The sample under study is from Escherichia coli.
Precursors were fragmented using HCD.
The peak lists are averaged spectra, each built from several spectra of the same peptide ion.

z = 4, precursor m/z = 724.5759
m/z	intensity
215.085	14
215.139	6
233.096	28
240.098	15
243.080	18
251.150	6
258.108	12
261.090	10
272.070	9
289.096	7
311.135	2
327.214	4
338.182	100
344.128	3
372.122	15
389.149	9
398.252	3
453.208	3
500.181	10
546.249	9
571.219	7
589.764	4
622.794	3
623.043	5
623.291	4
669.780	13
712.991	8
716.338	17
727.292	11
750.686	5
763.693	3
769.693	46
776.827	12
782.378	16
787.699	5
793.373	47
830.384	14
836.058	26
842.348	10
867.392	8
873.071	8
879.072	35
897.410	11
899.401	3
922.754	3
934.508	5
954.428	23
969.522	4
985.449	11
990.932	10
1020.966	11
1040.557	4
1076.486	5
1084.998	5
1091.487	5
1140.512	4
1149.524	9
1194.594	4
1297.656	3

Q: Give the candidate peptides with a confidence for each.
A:
- EMEQAGLRPSLMVDC(cam)SHGN(deam)SNKDYR: 95%

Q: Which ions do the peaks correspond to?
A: {"233.096": "a2", "240.098": "int EQ-H2O", "243.080": "b2-H2O", "258.108": "int EQ", "261.090": "b2", "327.214": "int GLR", "338.182": "y2", "372.122": "b3-H2O", "389.149": "int MEQ", "398.252": "int AGLR", "453.208": "y3", "500.181": "b4-H2O", "546.249": "y9 2+", "571.219": "b5-H2O", "589.764": "y10 2+", "669.780": "y11 2+", "712.991": "y18 3+", "727.292": "y12 2+", "750.686": "y19 3+", "769.693": "y20 3+", "776.827": "y13 2+", "782.378": "y6", "793.373": "y21 3+", "836.058": "y22 3+", "842.348": "y14 2+", "879.072": "y23 3+", "897.410": "y7", "922.754": "y24 3+", "954.428": "y8", "990.932": "y17 2+", "1091.487": "y9", "1194.594": "b11-H2O"}

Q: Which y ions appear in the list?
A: y2, y3, y6, y7, y8, y9, y10, y11, y12, y13, y14, y17, y18, y19, y20, y21, y22, y23 and y24.

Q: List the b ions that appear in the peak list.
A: b2.